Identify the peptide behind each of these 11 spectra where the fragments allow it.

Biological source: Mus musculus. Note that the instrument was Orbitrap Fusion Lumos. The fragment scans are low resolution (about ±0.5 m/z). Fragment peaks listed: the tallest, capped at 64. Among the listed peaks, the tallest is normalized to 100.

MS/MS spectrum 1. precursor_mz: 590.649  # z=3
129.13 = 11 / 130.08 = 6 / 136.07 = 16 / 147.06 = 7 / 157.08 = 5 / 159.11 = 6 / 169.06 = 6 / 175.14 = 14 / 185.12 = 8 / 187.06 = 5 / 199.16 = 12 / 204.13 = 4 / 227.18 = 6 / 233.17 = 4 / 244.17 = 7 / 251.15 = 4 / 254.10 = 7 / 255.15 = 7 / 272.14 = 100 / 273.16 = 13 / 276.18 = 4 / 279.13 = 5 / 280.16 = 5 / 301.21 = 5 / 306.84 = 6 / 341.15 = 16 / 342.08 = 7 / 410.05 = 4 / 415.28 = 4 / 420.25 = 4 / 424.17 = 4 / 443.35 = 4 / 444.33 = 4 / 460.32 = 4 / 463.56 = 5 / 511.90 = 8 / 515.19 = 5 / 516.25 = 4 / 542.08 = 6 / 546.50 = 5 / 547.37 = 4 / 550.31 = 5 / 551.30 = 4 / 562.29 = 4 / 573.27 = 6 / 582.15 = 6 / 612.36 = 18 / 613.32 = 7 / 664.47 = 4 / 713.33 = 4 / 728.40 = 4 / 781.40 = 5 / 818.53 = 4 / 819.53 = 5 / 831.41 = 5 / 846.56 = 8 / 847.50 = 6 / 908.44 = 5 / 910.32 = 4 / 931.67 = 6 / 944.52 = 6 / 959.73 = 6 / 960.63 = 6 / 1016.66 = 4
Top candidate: LLS[+79.9663]PRPSLLTPAGDPR, 85% / LLSPRPS[+79.9663]LLTPAGDPR, 10%
Cleavages seen: 10 of 15
From protein: Nuclear receptor corepressor 2 (Ncor2, Q9WU42)
Peak identities, taking the likeliest candidate: 272.14 is y(2), 612.36 is y(6), 175.14 is y(1), 199.16 is a(2), 846.56 is b(8)-H3PO4, 613.32 is y(6) isotope, 944.52 is b(8), 227.18 is b(2), 515.19 is y(5), 831.41 is b(7), 713.33 is y(7), 444.33 is y(4), 562.29 is y(11)^2+

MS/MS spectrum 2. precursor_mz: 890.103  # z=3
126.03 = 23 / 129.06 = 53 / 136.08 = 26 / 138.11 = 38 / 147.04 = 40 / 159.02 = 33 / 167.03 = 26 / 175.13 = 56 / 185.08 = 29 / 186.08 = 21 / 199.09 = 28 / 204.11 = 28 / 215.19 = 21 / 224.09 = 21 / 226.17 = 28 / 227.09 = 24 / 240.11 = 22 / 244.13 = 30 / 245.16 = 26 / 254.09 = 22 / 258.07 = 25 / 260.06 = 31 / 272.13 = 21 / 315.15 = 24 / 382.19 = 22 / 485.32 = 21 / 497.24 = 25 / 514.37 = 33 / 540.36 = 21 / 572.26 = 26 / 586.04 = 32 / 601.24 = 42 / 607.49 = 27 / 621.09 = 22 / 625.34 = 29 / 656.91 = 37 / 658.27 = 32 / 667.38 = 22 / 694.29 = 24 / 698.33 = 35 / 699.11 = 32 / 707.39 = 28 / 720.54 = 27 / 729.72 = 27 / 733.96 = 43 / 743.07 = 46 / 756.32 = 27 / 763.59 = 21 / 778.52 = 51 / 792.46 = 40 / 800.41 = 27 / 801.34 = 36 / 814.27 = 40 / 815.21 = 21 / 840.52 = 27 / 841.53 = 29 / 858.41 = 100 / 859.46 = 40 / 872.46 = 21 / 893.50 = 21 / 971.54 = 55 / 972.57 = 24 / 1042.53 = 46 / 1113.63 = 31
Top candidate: GSQHS[+79.9663]PTRPAAAATAAAALGSLSGPGGAR, 75% / GS[+79.9663]QHSPTRPAAAATAAAALGSLSGPGGAR, 15% / GSQHSPT[+79.9663]RPAAAATAAAALGSLSGPGGAR, 10%
From protein: Glucocorticoid-induced transcript 1 protein (Glcci1, Q8K3I9)
Peak identities, taking the likeliest candidate: 858.41 is y(10), 175.13 is y(1), 971.54 is y(11), 778.52 is b(16)^2+, 1042.53 is y(12), 743.07 is b(15)^2+, 733.96 is b(15)-H2O^2+, 601.24 is y(7), 814.27 is b(17)^2+, 859.46 is y(10) isotope, 656.91 is b(13)^2+, 801.34 is y(9), 698.33 is y(24)^3+ or b(14)-H2O^2+, 514.37 is y(6), 586.04 is b(11)^2+, 658.27 is b(14)-H3PO4^2+, 1113.63 is y(13), 707.39 is b(14)^2+, 800.41 is b(18)-H3PO4^2+, 840.52 is b(18)-H2O^2+ or y(10)-H2O, 572.26 is b(12)-H3PO4^2+, 497.24 is y(6)-NH3, 972.57 is y(11) isotope, 382.19 is a(4), 240.11 is b(5)-H3PO4^2+

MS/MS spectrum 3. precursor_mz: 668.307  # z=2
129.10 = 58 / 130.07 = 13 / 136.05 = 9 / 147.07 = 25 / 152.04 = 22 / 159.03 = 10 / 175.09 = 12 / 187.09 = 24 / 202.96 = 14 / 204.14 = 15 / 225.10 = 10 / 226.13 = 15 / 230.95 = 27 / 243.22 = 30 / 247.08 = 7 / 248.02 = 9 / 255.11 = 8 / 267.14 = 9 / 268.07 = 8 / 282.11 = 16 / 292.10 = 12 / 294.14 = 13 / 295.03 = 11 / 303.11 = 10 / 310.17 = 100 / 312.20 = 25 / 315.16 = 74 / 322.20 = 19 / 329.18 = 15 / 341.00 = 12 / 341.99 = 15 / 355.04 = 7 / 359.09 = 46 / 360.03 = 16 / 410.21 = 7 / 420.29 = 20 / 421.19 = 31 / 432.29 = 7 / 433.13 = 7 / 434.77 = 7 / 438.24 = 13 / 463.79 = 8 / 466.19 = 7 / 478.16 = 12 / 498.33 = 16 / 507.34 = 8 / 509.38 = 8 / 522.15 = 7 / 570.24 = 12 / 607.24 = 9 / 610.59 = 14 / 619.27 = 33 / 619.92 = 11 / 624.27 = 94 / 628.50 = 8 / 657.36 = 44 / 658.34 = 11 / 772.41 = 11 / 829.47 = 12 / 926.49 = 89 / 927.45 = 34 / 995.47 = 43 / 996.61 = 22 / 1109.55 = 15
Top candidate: KNS[+79.9663]PGVSHSSQK, 99%
Cleavages seen: 5 of 11
From protein: CASP8-associated protein 2 (Casp8ap2, Q9WUF3)
Peak identities: 926.49 is y(9), 129.10 is y(1)-H2O, 995.47 is y(10)-H3PO4, 927.45 is y(9) isotope, 619.27 is precursor-H3PO4^2+, 243.22 is b(2), 147.07 is y(1), 312.20 is b(3)-H3PO4, 996.61 is y(10)-H3PO4 isotope, 498.33 is y(10)-H3PO4^2+, 226.13 is b(2)-NH3, 1109.55 is y(11)-H3PO4, 829.47 is y(8), 772.41 is y(7), 225.10 is b(2)-H2O, 507.34 is b(4), 463.79 is y(9)^2+, 410.21 is b(3), 432.29 is y(4)-NH3, 466.19 is b(5)-H3PO4

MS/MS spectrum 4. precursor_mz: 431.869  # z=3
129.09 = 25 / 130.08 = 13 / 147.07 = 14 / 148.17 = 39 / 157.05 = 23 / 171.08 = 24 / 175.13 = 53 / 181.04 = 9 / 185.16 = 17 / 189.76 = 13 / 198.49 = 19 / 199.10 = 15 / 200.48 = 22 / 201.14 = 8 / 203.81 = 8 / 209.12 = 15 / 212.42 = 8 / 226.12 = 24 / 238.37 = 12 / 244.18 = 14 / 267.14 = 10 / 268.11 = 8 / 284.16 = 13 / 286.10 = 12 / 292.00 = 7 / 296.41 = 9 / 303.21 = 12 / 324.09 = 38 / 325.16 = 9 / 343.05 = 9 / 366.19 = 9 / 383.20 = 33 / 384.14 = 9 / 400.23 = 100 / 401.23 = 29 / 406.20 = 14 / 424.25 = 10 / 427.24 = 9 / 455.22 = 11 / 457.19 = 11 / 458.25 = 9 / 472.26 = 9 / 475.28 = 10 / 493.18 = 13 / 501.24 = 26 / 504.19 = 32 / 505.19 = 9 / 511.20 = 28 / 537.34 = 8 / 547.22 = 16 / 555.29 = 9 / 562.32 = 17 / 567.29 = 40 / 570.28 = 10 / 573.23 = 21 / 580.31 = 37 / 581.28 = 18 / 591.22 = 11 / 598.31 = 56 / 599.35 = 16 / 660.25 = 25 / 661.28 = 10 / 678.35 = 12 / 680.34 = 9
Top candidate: RS[+79.9663]PTSSPTPQR, 70% / RSPT[+79.9663]SSPTPQR, 15% / RSPTS[+79.9663]SPTPQR, 5%
From protein: Dynamin-1 (Dnm1, P39053)
Peak identities, taking the likeliest candidate: 400.23 is y(3), 598.31 is y(5), 175.13 is y(1), 324.09 is b(2), 383.20 is y(3)-NH3, 504.19 is b(4)-H2O, 401.23 is y(3) isotope, 511.20 is b(10)-H3PO4^2+ or b(5)-H3PO4, 501.24 is y(4), 129.09 is a(1), 226.12 is b(2)-H3PO4, 157.05 is y(1)-H2O, 599.35 is y(5) isotope, 286.10 is y(2)-NH3, 303.21 is y(2), 591.22 is b(5)-H2O, 424.25 is b(4)-H3PO4, 384.14 is y(3)-NH3 isotope

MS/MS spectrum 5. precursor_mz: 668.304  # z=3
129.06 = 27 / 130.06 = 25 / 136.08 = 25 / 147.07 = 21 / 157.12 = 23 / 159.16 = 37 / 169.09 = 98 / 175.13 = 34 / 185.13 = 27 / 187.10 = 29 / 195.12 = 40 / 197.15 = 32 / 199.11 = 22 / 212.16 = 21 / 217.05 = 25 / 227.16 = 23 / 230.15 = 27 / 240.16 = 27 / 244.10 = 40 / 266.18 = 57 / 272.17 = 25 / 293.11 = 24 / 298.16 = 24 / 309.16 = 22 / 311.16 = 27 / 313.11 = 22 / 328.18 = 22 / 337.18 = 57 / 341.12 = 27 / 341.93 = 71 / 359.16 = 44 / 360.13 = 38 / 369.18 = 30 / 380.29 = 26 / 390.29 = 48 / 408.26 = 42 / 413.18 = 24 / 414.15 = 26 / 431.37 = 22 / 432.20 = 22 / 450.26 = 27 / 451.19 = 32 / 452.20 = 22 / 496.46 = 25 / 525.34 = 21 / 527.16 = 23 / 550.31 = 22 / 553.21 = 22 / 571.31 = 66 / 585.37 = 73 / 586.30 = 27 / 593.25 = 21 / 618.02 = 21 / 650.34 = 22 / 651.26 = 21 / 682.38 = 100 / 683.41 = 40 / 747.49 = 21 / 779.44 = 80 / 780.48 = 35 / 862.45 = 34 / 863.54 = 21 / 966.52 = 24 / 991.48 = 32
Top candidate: not identified

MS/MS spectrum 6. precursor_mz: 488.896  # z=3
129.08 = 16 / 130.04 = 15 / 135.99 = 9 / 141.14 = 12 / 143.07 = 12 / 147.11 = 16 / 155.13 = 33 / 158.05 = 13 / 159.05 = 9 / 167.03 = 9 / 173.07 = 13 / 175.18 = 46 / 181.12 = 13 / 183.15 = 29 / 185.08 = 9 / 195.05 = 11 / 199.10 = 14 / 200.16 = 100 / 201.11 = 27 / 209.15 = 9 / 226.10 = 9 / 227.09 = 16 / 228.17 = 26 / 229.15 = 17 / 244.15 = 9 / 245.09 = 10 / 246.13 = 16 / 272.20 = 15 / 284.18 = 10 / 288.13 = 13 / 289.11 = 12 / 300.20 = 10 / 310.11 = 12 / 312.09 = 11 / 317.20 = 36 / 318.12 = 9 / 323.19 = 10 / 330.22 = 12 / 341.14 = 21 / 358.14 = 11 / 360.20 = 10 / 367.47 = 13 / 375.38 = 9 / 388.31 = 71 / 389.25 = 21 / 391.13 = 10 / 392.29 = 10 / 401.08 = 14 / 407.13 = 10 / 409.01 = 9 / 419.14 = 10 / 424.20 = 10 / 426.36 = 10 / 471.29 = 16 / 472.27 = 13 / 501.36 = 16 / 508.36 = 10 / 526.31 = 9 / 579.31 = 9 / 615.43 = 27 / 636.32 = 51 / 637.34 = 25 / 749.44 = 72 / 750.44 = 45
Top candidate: EAELT[+79.9663]PENIAAAR, 99%
Cleavages seen: 7 of 12
From protein: Microtubule-associated protein 1A (Map1a, Q9QYR6)
Peak identities: 388.31 is y(4), 175.18 is y(1), 317.20 is y(3), 183.15 is b(2)-H2O, 615.43 is y(6), 228.17 is y(2)-H2O, 389.25 is y(4) isotope, 501.36 is y(5), 246.13 is y(2), 330.22 is b(3)

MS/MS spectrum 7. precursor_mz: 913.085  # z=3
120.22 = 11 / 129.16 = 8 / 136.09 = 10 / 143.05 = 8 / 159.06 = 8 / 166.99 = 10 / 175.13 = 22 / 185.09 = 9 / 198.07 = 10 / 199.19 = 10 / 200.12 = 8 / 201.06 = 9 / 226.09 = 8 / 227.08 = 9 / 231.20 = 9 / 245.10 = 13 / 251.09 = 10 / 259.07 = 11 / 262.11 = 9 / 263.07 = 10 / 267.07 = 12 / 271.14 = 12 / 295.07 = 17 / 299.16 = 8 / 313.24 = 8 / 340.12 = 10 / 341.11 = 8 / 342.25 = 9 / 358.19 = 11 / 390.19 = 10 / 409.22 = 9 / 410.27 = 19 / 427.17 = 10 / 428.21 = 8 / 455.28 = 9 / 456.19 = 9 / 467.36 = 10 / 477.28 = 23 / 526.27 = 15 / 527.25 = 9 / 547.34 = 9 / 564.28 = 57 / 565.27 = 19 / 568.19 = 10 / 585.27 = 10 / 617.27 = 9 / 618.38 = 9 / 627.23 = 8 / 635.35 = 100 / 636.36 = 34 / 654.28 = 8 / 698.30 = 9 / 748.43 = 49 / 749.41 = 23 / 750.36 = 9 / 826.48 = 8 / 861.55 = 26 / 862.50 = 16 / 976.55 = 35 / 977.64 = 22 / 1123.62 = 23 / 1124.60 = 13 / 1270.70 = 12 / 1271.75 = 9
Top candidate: AAQSSVTAS[+79.9663]PQTEEFFDLIASSQSR, 75% / AAQSSVTASPQT[+79.9663]EEFFDLIASSQSR, 15% / AAQSSVT[+79.9663]ASPQTEEFFDLIASSQSR, 5%
From protein: G-protein-signaling modulator 1 (Gpsm1, Q6IR34)
Peak identities, taking the likeliest candidate: 635.35 is y(6), 564.28 is y(5), 748.43 is y(7), 976.55 is y(9), 636.36 is y(6) isotope, 861.55 is y(8), 477.28 is y(4), 749.41 is y(7) isotope, 1123.62 is y(10), 175.13 is y(1), 977.64 is y(9) isotope, 565.27 is y(5) isotope, 862.50 is y(8) isotope, 526.27 is b(6)-H2O, 1124.60 is y(10) isotope, 1270.70 is y(11), 271.14 is b(3), 358.19 is b(4), 120.22 is immonium F, 340.12 is b(4)-H2O, 427.17 is b(5)-H2O, 390.19 is y(3), 698.30 is b(8)-H2O, 1271.75 is y(11) isotope, 262.11 is y(2), 143.05 is b(2), 627.23 is b(7)-H2O

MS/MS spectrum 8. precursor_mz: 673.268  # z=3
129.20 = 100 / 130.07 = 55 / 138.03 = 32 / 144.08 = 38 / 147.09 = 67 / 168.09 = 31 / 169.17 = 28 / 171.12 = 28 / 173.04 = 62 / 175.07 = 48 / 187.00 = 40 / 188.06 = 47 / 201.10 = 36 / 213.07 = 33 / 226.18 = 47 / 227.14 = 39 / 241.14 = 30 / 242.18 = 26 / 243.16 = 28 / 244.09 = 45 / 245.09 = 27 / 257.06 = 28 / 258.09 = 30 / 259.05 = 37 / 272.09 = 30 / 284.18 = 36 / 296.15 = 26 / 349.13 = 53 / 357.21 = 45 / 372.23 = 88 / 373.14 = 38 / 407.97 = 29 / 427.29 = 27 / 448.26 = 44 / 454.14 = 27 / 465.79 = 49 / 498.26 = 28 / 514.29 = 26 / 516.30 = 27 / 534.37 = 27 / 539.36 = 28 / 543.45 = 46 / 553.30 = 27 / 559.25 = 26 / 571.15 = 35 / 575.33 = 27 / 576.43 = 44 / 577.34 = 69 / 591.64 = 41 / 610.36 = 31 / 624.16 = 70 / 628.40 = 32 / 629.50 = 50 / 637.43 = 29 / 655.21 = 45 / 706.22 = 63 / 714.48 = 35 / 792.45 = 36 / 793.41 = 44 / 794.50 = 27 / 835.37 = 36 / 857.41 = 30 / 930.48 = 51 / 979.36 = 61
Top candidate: LQDSS[+79.9663]DPDTGSEEEVSSR, 35% / LQDSSDPDT[+79.9663]GSEEEVSSR, 30% / LQDS[+79.9663]SDPDTGSEEEVSSR, 25% / LQDSSDPDTGS[+79.9663]EEEVSSR, 5%
From protein: Rho guanine nucleotide exchange factor 2 (Arhgef2, Q60875)
Peak identities, taking the likeliest candidate: 577.34 is y(5), 706.22 is y(6), 979.36 is y(9), 349.13 is y(3), 175.07 is y(1), 357.21 is b(3), 448.26 is y(4), 835.37 is y(7), 257.06 is b(5)-H3PO4^2+, 559.25 is y(5)-H2O

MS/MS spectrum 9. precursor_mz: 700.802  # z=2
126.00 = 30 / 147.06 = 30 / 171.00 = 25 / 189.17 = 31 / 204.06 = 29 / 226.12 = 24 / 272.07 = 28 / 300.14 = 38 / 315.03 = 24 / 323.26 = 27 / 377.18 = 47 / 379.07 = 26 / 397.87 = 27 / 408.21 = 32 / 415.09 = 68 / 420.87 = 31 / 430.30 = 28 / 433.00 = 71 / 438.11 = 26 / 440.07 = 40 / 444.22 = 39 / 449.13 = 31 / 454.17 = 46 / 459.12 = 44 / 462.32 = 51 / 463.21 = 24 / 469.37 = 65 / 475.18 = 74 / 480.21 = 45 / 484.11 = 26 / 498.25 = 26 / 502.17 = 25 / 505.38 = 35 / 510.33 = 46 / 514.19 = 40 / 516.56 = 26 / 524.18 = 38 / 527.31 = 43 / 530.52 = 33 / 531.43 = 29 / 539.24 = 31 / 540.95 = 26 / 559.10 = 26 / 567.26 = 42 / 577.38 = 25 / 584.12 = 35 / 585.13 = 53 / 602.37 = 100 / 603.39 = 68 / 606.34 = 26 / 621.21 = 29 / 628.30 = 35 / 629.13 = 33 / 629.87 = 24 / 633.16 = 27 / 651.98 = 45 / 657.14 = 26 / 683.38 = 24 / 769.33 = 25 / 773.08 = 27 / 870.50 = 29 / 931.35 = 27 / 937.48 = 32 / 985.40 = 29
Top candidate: TSEDTSSGS[+79.9663]PPKK, 75% / TSEDTSS[+79.9663]GSPPKK, 15% / TSEDTS[+79.9663]SGSPPKK, 5%
From protein: Apoptosis inhibitor 5 (Api5, O35841)
Peak identities, taking the likeliest candidate: 433.00 is b(4), 415.09 is b(4)-H2O, 469.37 is y(4), 651.98 is precursor-H3PO4^2+, 300.14 is b(3)-H2O, 189.17 is b(2), 147.06 is y(1), 985.40 is y(10)-H3PO4, 870.50 is y(9)-H3PO4, 621.21 is b(6), 931.35 is b(10)-H3PO4, 769.33 is y(8)-H3PO4, 171.00 is b(2)-H2O

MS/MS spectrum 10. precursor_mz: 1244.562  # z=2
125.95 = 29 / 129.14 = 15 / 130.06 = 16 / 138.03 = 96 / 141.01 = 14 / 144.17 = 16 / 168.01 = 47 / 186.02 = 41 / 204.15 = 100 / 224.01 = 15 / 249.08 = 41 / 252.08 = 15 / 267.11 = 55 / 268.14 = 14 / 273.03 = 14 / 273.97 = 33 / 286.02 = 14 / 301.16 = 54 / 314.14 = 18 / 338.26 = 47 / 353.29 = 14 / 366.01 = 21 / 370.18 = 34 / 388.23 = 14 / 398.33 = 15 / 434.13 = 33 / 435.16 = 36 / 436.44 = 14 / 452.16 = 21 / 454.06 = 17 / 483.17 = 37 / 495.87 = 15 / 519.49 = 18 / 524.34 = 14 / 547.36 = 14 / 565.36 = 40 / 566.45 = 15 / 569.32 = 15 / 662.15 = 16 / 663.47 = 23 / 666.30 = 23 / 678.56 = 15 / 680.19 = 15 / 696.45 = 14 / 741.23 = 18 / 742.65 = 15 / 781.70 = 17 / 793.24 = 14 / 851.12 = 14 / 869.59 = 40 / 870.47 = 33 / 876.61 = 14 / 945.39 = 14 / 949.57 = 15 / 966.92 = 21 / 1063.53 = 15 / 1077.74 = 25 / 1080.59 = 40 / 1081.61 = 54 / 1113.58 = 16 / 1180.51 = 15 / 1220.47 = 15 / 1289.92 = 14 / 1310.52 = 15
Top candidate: unassigned

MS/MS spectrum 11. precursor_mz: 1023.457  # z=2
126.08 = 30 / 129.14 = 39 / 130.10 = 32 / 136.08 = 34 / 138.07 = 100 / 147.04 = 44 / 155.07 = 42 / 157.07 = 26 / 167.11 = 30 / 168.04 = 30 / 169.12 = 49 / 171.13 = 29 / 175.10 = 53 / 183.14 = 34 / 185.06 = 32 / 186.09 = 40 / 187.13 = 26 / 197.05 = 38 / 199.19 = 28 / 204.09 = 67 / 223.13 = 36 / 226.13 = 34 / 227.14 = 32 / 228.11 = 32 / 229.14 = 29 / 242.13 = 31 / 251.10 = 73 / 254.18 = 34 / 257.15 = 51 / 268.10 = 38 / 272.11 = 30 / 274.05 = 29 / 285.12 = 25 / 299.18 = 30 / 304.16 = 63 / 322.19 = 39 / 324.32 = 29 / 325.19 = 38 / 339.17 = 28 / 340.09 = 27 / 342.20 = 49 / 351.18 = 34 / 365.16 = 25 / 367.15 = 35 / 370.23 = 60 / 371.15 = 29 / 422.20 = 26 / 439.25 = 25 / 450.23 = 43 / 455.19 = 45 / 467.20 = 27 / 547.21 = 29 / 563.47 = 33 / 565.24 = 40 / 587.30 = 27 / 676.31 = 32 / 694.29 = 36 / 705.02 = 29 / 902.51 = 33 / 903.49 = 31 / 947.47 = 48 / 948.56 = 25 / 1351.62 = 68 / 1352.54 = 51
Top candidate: LGAGALNPGSYAS[+79.9663]LEDTSDK, 85% / LGAGALNPGS[+79.9663]YASLEDTSDK, 10%
Cleavages seen: 9 of 19
From protein: CLIP-associating protein 2 (Clasp2, Q8BRT1)
Peak identities, taking the likeliest candidate: 1351.62 is y(13)-H3PO4, 370.23 is b(5), 1352.54 is y(12), 342.20 is a(5), 947.47 is y(9)-H3PO4, 147.04 is y(1), 450.23 is y(4), 565.24 is y(5), 129.14 is y(1)-H2O, 694.29 is y(6), 136.08 is immonium Y, 242.13 is b(3), 299.18 is b(4), 171.13 is b(2), 547.21 is y(5)-H2O, 948.56 is y(9)-H3PO4 isotope